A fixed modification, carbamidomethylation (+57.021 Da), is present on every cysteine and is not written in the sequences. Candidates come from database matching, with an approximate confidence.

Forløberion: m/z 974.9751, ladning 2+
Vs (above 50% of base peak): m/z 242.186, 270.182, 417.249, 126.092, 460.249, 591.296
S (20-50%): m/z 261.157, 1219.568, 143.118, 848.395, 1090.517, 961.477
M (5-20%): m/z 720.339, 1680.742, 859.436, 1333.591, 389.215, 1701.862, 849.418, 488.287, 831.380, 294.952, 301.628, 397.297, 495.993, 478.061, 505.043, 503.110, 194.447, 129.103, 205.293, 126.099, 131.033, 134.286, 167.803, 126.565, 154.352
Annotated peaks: {"261.157": "y2", "389.215": "y3", "460.249": "y4", "591.296": "y5", "720.339": "y6", "848.395": "y7", "961.477": "y8", "1090.517": "y9", "1219.568": "y10", "1333.591": "y11", "270.182": "b2", "417.249": "b3", "488.287": "b4", "859.436": "b7", "129.103": "y1-H2O", "831.380": "y7-NH3", "143.118": "a1", "242.186": "a2"}
Best match: [+42.0106]-KVFAQNEEIQEMAQNK 99%
PTMs: acetylation on the N-terminus | Chemical formula: C83H133N23O29S | Monoisotopic mass: 1947.9360 Da | Mass error: -0.2 ppm | Cleavages seen: 13 of 15

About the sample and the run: The biological source of the sample is Homo sapiens. The protease here was trypsin. Fragmentation: HCD.